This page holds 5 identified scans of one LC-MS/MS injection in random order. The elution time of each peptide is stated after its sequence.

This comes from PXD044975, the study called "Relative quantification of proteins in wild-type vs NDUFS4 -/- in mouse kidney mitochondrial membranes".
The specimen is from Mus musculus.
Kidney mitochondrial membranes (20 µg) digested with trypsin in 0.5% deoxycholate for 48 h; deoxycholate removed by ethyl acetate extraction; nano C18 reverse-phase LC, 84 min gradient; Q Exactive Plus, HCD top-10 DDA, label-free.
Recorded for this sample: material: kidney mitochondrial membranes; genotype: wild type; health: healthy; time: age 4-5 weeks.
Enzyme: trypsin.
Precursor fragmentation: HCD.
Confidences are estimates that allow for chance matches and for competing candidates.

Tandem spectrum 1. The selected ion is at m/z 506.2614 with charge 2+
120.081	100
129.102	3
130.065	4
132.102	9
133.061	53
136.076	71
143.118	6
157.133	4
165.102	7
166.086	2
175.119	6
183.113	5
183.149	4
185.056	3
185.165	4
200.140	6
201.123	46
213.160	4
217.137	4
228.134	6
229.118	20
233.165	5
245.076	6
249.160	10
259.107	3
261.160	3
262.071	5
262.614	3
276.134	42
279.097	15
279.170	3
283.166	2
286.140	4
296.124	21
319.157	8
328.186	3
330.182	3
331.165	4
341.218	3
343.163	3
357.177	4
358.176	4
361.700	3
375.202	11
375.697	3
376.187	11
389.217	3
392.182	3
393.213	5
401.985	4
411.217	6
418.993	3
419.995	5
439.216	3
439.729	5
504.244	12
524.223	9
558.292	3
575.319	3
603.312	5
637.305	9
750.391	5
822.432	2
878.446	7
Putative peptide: DLFQVIYN (99%)
Fragment assignments: 120.08 F immonium, 133.06 y1, 136.08 Y immonium, 185.17 int VI-CO, 200.14 int QV-CO, 201.12 a2, 213.16 int VI, 228.13 int QV, 229.12 b2, 233.17 int LF-CO, 261.16 int LF, 276.13 int FQ, 279.10 y2-NH3, 296.12 y2, 341.22 int QVI, 358.18 b3-H2O, 375.20 int FQV, 376.19 b3, 389.22 int LFQ, 392.18 y3-NH3, 504.24 b4, 575.32 a5, 603.31 b5
tR = 59.6 min

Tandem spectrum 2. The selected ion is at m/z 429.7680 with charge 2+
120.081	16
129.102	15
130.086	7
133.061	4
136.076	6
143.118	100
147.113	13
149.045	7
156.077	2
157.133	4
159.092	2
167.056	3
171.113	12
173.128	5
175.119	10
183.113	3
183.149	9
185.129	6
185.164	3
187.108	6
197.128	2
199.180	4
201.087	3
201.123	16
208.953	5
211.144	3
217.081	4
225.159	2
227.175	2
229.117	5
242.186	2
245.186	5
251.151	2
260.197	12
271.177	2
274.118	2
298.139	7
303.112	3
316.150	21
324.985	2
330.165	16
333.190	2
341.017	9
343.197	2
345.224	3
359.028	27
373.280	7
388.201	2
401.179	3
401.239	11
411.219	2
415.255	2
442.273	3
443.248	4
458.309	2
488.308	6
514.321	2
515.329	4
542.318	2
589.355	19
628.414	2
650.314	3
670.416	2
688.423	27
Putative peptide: GIVTDLIK (99%)
Fragment assignments: 129.10 y1-H2O, 130.09 y1-NH3, 143.12 a2, 147.11 y1, 171.11 b2, 173.13 int VT-CO, 183.11 int VT-H2O, 199.18 int LI-CO, 201.12 int VT, 217.08 int TD, 227.18 int LI, 229.12 int DL, 242.19 a3, 260.20 y2, 298.14 int VTD-H2O, 316.15 int VTD, 330.17 int TDL, 373.28 y3, 443.25 int TDLI, 488.31 y4, 589.36 y5, 670.42 y6-H2O, 688.42 y6
tR = 38.0 min

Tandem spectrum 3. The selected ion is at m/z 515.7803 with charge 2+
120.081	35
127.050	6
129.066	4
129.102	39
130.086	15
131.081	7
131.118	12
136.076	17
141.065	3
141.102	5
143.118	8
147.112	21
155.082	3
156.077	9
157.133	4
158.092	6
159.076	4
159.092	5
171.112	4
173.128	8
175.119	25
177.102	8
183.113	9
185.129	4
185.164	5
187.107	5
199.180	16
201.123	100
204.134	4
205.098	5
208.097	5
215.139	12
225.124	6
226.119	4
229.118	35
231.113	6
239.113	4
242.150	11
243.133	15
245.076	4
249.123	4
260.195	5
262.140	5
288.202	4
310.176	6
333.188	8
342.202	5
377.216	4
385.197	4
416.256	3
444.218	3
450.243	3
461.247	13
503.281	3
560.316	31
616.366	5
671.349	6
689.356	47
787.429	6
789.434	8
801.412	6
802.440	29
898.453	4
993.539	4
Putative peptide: DLIEVQSAR (99%)
Fragment assignments: 131.08 int SA-CO, 141.07 int SA-H2O, 158.09 y1-NH3, 159.08 int SA, 175.12 y1, 201.12 a2, 215.14 int IE-CO, 225.12 int IE-H2O, 229.12 b2, 243.13 int IE, 333.19 y3, 342.20 b3, 444.22 y4-NH3, 461.25 y4, 560.32 y5, 671.35 y6-H2O, 689.36 y6, 802.44 y7
tR = 28.5 min

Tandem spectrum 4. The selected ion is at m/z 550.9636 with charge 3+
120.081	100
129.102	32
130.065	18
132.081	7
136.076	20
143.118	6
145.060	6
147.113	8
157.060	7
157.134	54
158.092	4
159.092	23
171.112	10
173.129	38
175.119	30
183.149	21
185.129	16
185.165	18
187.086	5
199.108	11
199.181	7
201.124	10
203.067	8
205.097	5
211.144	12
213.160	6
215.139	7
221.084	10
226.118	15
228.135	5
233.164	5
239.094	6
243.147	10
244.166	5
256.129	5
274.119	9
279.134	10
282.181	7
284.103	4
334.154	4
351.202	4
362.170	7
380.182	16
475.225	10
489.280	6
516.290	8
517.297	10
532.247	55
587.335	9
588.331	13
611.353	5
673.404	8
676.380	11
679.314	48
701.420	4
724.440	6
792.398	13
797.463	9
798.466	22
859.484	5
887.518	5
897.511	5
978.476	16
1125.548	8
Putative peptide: ALVNKFWLFGGNER (99%)
Fragment assignments: 120.08 F immonium, 157.13 a2, 158.09 y1-NH3, 159.09 W immonium, 175.12 y1, 185.13 b2, 185.17 int LV-CO, 205.10 int FG, 213.16 int LV, 243.15 int NK, 334.15 int FW, 475.23 y4, 489.28 int VNKF, 532.25 y5, 673.40 b6, 679.31 y6, 792.40 y7, 859.48 b7, 978.48 y8, 1125.55 y9
tR = 50.2 min

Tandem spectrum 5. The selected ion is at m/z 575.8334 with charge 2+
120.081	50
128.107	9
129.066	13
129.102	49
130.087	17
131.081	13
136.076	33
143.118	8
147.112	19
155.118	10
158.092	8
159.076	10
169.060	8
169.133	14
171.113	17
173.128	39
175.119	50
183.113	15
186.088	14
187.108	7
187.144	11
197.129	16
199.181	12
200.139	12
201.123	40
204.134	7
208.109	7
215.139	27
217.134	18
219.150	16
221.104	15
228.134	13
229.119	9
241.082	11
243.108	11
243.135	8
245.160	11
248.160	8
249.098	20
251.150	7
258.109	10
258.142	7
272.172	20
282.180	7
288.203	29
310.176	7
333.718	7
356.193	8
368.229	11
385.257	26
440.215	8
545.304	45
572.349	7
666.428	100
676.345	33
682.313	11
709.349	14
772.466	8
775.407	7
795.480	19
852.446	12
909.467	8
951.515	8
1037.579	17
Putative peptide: IGGQEPALPLR (99%)
Fragment assignments: 143.12 a2, 158.09 y1-NH3, 171.11 b2, 175.12 y1, 200.14 a3, 228.13 b3, 243.11 int GGQ, 282.18 int PAL, 288.20 y2, 333.72 y6++, 356.19 b4, 368.23 y3-NH3, 385.26 y3, 666.43 y6, 795.48 y7, 1037.58 y10
tR = 32.8 min